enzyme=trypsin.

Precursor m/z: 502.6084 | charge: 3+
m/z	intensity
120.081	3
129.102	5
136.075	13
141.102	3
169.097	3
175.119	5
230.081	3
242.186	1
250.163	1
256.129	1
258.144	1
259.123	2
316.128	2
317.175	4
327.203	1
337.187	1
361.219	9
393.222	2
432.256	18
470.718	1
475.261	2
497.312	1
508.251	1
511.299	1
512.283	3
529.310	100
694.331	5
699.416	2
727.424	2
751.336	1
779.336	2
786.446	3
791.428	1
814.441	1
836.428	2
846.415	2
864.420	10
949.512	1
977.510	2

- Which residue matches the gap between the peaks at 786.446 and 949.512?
  The gap amounts to 163.066; the matching residue is tyrosine (Y) at residue mass 163.063.

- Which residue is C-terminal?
  R, arginine.

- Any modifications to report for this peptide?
  No, nothing to report.

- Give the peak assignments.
  175.119 -> y1 | 361.219 -> y3 | 432.256 -> y4 | 529.310 -> y5 | 699.416 -> y7 | 786.446 -> y8 | 949.512 -> y9 | 475.261 -> y9++ | 242.186 -> b2 | 864.420 -> b7 | 977.510 -> b8 | 511.299 -> y5-H2O | 512.283 -> y5-NH3 | 846.415 -> b7-H2O | 836.428 -> a7 | 141.102 -> int PA-CO | 169.097 -> int PA | 256.129 -> int PAS | 258.144 -> int KE | 316.128 -> int EW | 136.075 -> immonium Y

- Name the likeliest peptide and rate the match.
  LKEWYSGLPASVR [almost certain]

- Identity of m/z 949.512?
  The ion observed at m/z 949.512 is y9. It represents the last 9 residues (YSGLPASVR), charge 1+.